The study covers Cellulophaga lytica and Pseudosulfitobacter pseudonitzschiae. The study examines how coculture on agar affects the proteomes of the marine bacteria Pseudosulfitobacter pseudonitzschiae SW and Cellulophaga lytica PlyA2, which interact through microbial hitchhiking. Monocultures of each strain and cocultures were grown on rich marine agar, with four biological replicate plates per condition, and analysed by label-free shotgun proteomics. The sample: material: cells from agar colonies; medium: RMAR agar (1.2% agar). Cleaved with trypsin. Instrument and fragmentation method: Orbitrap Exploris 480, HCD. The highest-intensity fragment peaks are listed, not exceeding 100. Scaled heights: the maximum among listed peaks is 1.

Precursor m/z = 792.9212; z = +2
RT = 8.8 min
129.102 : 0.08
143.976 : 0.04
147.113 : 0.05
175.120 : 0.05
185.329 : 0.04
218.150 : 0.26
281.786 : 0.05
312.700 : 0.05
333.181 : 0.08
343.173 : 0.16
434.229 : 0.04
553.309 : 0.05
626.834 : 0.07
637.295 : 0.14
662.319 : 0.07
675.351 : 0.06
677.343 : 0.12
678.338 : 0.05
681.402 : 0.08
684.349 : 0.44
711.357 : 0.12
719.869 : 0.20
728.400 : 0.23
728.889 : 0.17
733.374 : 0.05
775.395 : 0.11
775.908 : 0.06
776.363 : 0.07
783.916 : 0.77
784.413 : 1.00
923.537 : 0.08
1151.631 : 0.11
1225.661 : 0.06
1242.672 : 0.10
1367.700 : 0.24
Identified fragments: 147.113 y1 +K, 218.150 y2 +A, 333.181 y3 +D, 434.229 y4 +T, 662.319 y6 +NN, 1242.672 y11, 728.400 y13^2 +GR, 343.173 b3 +EGR, 553.309 b5 +PI, 681.402 b6 +K, 923.537 b8 +IE, 1151.631 b10 +NN, 626.834 b11^2 +T, 1367.700 b12 +D, 684.349 b12^2, 719.869 b13^2 +A, 129.102 y1-18, 1225.661 y11-17, 675.351 b12-18^2, 711.357 b13-17^2, 783.916 p-18^2, 784.413 p-17^2
Best hit: EGRPIKIENNTDAK
Confidence in the match: very high, 99%
Modifications: none | Formula: C66H113N21O24 | Theoretical neutral mass: 1583.8267 Da | Intensity explained: 81% | Organism: Cellulophaga lytica